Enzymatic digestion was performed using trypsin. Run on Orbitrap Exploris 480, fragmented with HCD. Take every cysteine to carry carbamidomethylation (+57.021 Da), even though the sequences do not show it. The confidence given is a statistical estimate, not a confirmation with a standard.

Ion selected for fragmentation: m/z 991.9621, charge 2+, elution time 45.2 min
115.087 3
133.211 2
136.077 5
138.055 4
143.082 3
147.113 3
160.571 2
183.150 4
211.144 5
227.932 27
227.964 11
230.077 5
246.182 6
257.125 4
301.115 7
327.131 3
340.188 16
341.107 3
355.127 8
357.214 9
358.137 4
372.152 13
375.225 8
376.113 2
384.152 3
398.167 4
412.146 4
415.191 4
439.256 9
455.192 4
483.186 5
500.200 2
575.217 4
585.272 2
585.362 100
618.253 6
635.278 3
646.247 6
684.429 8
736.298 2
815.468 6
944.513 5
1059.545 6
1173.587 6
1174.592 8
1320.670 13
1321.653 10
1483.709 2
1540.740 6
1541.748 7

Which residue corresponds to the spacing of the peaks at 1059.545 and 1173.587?
The match is asparagine (N): gap 114.042, residue mass 114.043.

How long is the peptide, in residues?
Length: 18 residues.

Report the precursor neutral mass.
First m/z − 1.00728, then × 2: 1981.910 Da.

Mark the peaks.
115.09 = a2, 136.08 = Imm-Y, 143.08 = b2, 147.11 = y1, 183.15 = PI-CO internal, 211.14 = PI internal, 230.08 = ND internal, 246.18 = y2, 257.13 = b3, 301.12 = AND internal, 340.19 = PIE internal, 355.13 = b4-NH3, 357.21 = y3-H2O, 358.14 = NDAG internal, 372.15 = b4, 375.23 = y3, 439.26 = VPIE internal, 483.19 = b6-NH3, 585.36 = y5, 646.25 = b7-NH3, 684.43 = y6, 815.47 = y7, 944.51 = y8, 1059.55 = y9, 1173.59 = y10, 1174.59 = y10 M+1, 1483.71 = y12, 1540.74 = y13, 1541.75 = y13 M+1

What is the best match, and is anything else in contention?
AANDAGYFNDEMVPIEVK (prob. 99%)

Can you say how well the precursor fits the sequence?
The mass error is +0.3 ppm, as the calculated m/z is 991.9618.

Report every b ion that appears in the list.
b2, b3 and b4.

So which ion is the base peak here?
What appears at m/z 585.362 is y5, namely the last 5 residues (PIEVK), charge 1+.

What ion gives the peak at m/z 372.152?
m/z 372.152 represents b4, namely the first 4 residues (AAND), charge 1+.